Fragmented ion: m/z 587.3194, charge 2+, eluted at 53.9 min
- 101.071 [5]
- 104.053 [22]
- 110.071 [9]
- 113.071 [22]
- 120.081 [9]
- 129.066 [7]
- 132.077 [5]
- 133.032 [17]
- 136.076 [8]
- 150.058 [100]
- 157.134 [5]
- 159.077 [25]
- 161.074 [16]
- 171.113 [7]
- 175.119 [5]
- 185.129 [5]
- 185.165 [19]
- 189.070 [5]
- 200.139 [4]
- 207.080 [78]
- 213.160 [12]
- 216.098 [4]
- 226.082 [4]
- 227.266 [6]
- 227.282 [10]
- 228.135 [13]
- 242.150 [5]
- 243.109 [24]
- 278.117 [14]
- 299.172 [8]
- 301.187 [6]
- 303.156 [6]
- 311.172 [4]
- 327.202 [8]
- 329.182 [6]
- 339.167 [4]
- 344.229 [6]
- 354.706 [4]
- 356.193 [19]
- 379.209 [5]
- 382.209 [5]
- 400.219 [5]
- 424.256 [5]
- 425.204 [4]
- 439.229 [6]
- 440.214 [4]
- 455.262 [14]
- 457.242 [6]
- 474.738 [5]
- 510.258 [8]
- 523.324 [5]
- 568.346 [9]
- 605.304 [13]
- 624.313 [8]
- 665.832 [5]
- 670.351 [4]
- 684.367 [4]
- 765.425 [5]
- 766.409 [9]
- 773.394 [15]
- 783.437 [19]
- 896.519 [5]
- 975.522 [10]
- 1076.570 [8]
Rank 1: VINQLTGGLAGM
P(correct): 99%
Mods: none; Monoisotopic mass: 1172.6223 Da; Mass error: +1.6 ppm; Order taken from the database: V1-I2, T6-G8
Annotation:
101.07 imm(Q)
104.05 imm(M)
129.07 int AG
150.06 y1+
157.13 int LA-CO
159.08 int TG
171.11 int GL
185.13 int LA
185.17 a2+
189.07 y2-H2O+
200.14 int IN-CO
207.08 y2+
213.16 b2+
216.10 int TGG
228.14 int IN
242.15 int QL
243.11 int NQ
278.12 y3+
299.17 int GGLA
327.20 b3+
329.18 int LTGG
356.19 int INQ
400.22 int QLTG
455.26 b4+
457.24 int NQLT
568.35 b5+
765.43 b8-H2O+
766.41 b8-NH3+
783.44 b8+
896.52 b9+

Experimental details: The digestion used trypsin. Fragmentation | HCD.